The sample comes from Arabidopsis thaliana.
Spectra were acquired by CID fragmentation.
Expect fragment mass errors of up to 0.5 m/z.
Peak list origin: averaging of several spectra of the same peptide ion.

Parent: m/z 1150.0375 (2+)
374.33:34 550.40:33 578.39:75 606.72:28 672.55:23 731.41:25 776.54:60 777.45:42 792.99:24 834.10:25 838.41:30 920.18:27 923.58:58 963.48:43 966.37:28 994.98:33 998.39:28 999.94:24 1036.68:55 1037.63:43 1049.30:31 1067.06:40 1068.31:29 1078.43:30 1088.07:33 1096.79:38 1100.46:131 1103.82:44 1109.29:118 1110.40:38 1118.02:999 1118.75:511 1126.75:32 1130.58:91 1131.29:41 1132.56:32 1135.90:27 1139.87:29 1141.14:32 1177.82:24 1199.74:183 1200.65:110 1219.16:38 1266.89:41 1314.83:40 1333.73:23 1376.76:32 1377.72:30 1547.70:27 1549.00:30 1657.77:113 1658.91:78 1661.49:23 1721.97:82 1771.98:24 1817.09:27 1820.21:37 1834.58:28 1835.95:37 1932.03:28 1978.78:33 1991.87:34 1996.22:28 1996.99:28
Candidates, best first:
* (itraq8)-C(cam)LPYM(ox)DYIFGNETEAR	99%
Chemical formula: C94[13C]7H151N24[15N]O32S2
Bond coverage: 7 of 15
Source protein: Adenosine kinase 1 (ADK1, Q9SF85)
Position in protein: 212-227
Order not shown by the fragments: C1-L2, P3-Y4, G10-R16
Assignments: 550.40 a2, 578.39 b2, 776.54 y7, 838.41 b4, 923.58 y8, 1036.68 y9, 1037.63 y9 13C, 1100.46 b6, 1141.14 p-18^2+, 1199.74 y10, 1200.65 y10 13C, 1314.83 y11, 1376.76 b8, 1377.72 b8 13C, 1721.97 y14, 1817.09 y15-18